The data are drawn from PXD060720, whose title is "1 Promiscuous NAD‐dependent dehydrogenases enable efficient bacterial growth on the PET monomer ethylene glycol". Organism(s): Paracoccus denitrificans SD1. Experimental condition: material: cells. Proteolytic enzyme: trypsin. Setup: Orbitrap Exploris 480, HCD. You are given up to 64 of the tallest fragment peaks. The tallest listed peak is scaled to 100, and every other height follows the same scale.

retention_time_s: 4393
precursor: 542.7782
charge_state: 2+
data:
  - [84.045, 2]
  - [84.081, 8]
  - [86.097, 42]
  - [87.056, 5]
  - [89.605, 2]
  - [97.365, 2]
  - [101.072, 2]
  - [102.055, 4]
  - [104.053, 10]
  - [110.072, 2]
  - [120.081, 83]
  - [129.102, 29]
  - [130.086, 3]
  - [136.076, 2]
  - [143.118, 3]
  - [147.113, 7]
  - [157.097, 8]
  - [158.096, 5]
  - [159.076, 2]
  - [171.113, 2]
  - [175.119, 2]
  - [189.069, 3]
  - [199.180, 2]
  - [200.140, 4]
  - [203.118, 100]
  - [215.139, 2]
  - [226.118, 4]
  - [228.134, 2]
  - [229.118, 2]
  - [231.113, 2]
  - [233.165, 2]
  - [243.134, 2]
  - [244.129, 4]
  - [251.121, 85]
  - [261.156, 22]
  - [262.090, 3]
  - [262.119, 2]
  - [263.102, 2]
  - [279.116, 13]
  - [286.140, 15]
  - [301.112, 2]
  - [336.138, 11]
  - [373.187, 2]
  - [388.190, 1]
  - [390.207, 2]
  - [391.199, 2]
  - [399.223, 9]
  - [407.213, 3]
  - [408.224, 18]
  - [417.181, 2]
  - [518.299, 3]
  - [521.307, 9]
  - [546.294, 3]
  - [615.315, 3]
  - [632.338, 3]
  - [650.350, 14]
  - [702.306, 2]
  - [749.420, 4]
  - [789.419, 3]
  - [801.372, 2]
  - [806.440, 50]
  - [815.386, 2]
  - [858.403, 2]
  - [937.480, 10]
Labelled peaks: 147.113 is y1, 261.156 is y2, 408.224 is y3, 521.307 is y4, 650.350 is y5, 749.420 is y6, 806.440 is y7, 937.480 is y8, 279.116 is b2, 336.138 is b3, 129.102 is y1-H2O, 130.086 is y1-NH3, 244.129 is y2-NH3, 391.199 is y3-NH3, 632.338 is y5-H2O, 789.419 is y7-NH3, 251.121 is a2, 157.097 is int. GV, 189.069 is int. MG, 215.139 is int. EL-CO, 229.118 is int. VE, 243.134 is int. EL, 262.119 is int. FN, 286.140 is int. GVE, 399.223 is int. GVEL, 417.181 is int. MGVE, 84.045 is immonium E-H2O, 84.081 is immonium K-NH3, 86.097 is immonium L/I, 87.056 is immonium N, 102.055 is immonium E, 104.053 is immonium M, 120.081 is immonium F
Peptide candidates:
1. FMGVELFNK (prob. 99%)
Modified residues: none | Calculated monoisotopic mass: 1083.5423 Da | Mass error: -0.4 ppm | Matched intensity: 74% | Bond coverage: 8 of 8 | Organism: Paracoccus denitrificans | Residues whose order the peaks leave open: none